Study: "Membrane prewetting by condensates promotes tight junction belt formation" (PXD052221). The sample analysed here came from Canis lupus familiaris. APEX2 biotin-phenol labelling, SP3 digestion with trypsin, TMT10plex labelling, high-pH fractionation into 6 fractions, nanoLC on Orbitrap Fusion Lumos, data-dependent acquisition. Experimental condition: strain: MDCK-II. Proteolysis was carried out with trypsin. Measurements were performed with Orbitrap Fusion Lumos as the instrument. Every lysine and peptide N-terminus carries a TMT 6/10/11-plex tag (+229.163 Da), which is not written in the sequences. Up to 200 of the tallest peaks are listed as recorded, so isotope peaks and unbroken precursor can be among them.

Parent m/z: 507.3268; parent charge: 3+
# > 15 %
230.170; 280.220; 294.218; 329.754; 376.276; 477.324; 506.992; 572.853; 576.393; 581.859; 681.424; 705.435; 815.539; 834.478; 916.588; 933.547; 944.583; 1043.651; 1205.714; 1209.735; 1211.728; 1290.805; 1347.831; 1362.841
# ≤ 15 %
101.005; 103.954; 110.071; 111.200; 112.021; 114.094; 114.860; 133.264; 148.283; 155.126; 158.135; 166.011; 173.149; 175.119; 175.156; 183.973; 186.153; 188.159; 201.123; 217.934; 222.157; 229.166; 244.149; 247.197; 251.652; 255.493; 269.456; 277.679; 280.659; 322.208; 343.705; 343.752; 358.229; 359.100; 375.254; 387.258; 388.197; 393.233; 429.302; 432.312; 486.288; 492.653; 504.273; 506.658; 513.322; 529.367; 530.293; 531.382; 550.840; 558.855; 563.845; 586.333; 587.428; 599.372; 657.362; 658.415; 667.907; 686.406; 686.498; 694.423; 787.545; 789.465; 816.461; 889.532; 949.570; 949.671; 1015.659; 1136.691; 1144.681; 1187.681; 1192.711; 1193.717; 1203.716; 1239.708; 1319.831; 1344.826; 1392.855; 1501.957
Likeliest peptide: KVEEVTK
Posterior probability: 0.99
Modifications: only the fixed ones | Formula: C60[13C]12H125N12[15N]3O19 | Precursor error: -0.3 ppm | Bond coverage: 6 of 6 | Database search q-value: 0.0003 | Species: Canis lupus | Stretches of unproven order: none
Assignments: 230.170 [tag ion] | 294.218 [b1++] | 343.752 [b2++] | 376.276 [y1] | 477.324 [y2] | 513.322 [b5-H2O++] | 563.845 [b6-H2O++] | 572.853 [b6++] | 576.393 [y3] | 587.428 [b1] | 686.498 [b2] | 705.435 [y4] | 787.545 [a3] | 815.539 [b3] | 816.461 [y5-H2O] | 834.478 [y5] | 916.588 [a4] | 933.547 [y6] | 944.583 [b4] | 1015.659 [a5] | 1043.651 [b5]